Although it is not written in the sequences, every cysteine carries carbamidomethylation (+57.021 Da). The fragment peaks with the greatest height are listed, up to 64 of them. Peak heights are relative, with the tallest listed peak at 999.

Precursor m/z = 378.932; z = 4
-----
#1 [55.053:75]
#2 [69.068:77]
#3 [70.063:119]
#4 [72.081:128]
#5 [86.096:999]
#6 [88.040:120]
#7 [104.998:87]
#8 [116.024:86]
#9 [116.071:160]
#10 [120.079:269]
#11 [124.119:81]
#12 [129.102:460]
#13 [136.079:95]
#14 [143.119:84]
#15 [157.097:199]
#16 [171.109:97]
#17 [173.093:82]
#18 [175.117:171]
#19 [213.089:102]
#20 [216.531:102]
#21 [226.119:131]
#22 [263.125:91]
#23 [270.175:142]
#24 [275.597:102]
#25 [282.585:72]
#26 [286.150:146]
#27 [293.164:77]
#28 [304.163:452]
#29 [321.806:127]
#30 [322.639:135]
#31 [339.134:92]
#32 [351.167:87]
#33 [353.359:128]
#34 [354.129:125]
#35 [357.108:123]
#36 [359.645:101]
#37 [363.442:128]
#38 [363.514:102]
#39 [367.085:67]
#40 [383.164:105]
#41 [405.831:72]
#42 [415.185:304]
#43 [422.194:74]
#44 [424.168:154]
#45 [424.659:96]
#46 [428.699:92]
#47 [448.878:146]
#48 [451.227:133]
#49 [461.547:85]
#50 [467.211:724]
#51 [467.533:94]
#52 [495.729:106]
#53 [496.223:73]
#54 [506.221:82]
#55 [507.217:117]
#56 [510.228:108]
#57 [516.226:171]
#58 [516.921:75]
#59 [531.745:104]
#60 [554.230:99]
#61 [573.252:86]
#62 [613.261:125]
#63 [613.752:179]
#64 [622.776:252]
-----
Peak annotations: 86.096 (Imm-L/I), 304.163 (y2+), 120.079 (Imm-F), 613.752 (y11-NH3++), 516.226 (y9++), 175.117 (y1+), 424.168 (y7++), 286.150 (y2-H2O+), 451.227 (y3+), 226.119 (y3++), 72.081 (Imm-V), 613.261 (y11-H2O++), 88.040 (Imm-D), 70.063 (Imm-P), 507.217 (y9-H2O++), 143.119 (a2+)
Candidate: IGVPDAIEGTAFER, carrying a calcium ion in place of two protons (+37.947 Da) at an undetermined site
Estimated probability: 0.40
Other contenders: other - 0.60
Observed mass: 1511.699 Da

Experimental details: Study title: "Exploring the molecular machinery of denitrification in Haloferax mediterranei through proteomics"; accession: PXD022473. Derived from Haloferax mediterranei ATCC 33500. The peptides come from proteins digested with trypsin. Fragmentation used: CID.